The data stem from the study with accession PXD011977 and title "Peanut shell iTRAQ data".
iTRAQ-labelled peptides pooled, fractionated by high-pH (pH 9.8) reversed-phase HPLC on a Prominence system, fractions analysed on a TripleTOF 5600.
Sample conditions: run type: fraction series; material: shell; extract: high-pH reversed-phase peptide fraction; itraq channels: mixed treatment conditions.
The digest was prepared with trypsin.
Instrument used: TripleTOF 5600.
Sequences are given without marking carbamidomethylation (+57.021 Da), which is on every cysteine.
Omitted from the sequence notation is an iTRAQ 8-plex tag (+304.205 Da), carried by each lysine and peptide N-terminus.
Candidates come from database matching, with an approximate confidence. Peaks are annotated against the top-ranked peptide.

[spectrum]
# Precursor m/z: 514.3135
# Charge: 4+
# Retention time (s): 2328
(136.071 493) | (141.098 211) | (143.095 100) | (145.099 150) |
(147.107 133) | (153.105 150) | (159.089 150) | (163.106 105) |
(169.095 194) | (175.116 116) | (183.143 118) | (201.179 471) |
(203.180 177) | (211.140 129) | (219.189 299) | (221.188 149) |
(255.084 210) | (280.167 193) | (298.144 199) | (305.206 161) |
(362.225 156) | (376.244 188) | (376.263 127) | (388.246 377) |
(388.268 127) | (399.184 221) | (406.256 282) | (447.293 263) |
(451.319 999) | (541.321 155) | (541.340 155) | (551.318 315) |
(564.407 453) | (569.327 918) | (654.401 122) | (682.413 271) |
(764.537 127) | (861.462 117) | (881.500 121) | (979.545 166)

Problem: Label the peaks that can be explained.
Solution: y1 (451.319), y2 (564.407), b1 (406.256), b2 (569.327), b3 (682.413), b6 (979.545), b2-H2O (551.318), a2 (541.340)

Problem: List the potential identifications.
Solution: TYLPAETPISLLK (0.99)

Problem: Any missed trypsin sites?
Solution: No missed sites.

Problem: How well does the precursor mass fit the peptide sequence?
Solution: With a calculated m/z of 514.3144, the error comes to -1.7 ppm.

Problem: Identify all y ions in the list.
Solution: y1 and y2.